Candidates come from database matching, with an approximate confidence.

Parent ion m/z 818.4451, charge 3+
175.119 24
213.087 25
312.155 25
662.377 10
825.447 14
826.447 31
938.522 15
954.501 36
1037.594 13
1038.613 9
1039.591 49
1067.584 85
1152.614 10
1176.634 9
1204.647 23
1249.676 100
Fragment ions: 175.12 [y1], 213.09 [PD internal], 312.16 [PDV internal], 662.38 [y6], 825.45 [y7], 826.45 [b8], 938.52 [y8], 954.50 [b10], 1037.59 [y9], 1039.59 [a11], 1067.58 [b11], 1152.61 [y10], 1204.65 [b12], 1249.68 [y11]
Sequences that fit: {"RGGELLAEAGLHPDVLYTSVLSR": "fairly confident"}
Elemental formula: C108H177N31O34 | Mass error: +2.5 ppm | Share of listed intensity explained: 96% | Neutral mass: 2452.313 Da

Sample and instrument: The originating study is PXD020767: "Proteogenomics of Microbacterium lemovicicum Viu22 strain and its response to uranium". The sample originates from Microbacterium sp. LEw-1055. The sample: strain: Viu22. The sample was digested using trypsin. The instrument used was Q Exactive HF.